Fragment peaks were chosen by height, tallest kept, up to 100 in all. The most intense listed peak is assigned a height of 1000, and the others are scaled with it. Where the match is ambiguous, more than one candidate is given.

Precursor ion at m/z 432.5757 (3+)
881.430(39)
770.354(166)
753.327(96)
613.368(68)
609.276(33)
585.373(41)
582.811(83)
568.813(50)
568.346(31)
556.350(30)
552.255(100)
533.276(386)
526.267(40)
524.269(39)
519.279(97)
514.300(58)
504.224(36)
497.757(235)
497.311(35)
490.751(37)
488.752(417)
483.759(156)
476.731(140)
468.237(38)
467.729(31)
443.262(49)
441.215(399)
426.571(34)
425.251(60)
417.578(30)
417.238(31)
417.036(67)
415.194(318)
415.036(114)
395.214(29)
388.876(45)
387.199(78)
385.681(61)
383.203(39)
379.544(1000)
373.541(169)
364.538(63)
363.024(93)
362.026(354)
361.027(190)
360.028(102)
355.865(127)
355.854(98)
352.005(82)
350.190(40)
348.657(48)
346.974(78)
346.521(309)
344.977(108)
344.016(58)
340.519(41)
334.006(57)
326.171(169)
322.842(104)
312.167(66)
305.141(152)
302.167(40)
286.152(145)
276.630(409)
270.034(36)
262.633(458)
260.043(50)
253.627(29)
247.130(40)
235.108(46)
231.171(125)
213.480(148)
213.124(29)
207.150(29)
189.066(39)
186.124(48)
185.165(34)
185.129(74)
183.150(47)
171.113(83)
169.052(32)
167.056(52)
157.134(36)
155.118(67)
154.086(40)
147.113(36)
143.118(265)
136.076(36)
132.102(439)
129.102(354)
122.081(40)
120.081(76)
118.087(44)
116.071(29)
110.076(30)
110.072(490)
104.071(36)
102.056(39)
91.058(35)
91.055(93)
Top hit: REEHGSGKIAVI, probability 99%
Formula: C55H94N18O18 | Calculated mass: 1294.6993 Da | Precursor error: +4.6 ppm | Protein: Elongator complex protein 3 (ELP3, Q9H9T3) | Organism: Homo sapiens | Measured neutral mass: 1294.705 Da | Stretches of unproven order: R1-E2
Annotated peaks: 102.056 immonium E; 110.072 immonium H; 132.102 y(1); 231.171 y(2); 276.630 b(4)²⁺; 286.152 b(2); 305.141 b(5)²⁺; 348.657 b(6)²⁺; 387.199 a(3); 415.194 b(3); 426.571 parent-H2O³⁺; 441.215 b(8)²⁺; 488.752 b(9)-H2O²⁺; 497.757 b(9)²⁺; 524.269 b(10)-H2O²⁺; 533.276 b(10)²⁺; 552.255 b(4); 582.811 b(11)²⁺; 609.276 b(5); 753.327 b(7); 881.430 b(8)

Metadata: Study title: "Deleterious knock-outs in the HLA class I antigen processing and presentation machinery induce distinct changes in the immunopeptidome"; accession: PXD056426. organism=Homo sapiens. Conditions of this sample: strain: HAP1; material: cultured cells; extract: HLA class I immunopeptides (W6/32 immunoprecipitation). Which protease was used? None; the peptides were measured undigested. Fragmentation: HCD; instrument: Q Exactive HF.